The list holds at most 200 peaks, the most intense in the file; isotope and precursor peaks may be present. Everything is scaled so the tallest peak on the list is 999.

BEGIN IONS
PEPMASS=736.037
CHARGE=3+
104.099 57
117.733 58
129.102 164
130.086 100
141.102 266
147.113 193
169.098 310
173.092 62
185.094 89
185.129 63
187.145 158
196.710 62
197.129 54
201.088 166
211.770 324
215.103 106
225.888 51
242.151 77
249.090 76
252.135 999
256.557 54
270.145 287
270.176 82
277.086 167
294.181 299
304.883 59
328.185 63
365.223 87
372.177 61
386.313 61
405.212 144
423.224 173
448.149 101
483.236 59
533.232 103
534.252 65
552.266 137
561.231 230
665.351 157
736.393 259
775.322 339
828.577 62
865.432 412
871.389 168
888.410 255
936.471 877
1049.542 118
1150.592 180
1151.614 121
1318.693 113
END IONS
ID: M[Oxidation]ENGIVDLPATLAEALEEFK
Confidence: 99%
Mods: oxidation on M1
Chemical formula: C97H156N22O34S
Calculated monoisotopic mass: 2205.0875 Da
Explained intensity: 79%
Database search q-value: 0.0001
From protein: Glutamine synthetase (glnA, P12425)
Species: Bacillus subtilis
Order not shown by the fragments: M1-E2, N3-G4, V6-D7, P9-A10, E14-A15
Interpreted peaks: 129.102 -> y1-H2O+, 130.086 -> y1-NH3+, 141.102 -> internal PA-CO, 147.113 -> y1+, 169.098 -> internal PA, 173.092 -> internal AT, 185.129 -> internal LA, 201.088 -> internal AE, 215.103 -> internal VD, 249.090 -> a2+, 252.135 -> internal PAT-H2O, 270.145 -> internal PAT, 277.086 -> b2+, 294.181 -> y2+, 328.185 -> internal IVD, 372.177 -> internal LEE, 405.212 -> y3-H2O+, 423.224 -> y3+, 448.149 -> b4+, 534.252 -> y4-H2O+, 552.266 -> y4+, 561.231 -> b5+, 665.351 -> y5+, 775.322 -> b7+, 865.432 -> y7+, 871.389 -> b8-NH3+, 888.410 -> b8+, 936.471 -> y8+, 1049.542 -> y9+, 1150.592 -> y10+, 1318.693 -> y12+

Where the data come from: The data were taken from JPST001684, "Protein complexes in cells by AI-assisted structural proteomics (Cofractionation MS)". Sample from Bacillus subtilis subsp. subtilis str. 168. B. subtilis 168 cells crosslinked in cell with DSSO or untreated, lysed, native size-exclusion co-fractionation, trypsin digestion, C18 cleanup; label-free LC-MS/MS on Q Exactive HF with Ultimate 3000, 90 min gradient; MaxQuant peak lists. Experimental condition: strain: 168. Digest: trypsin.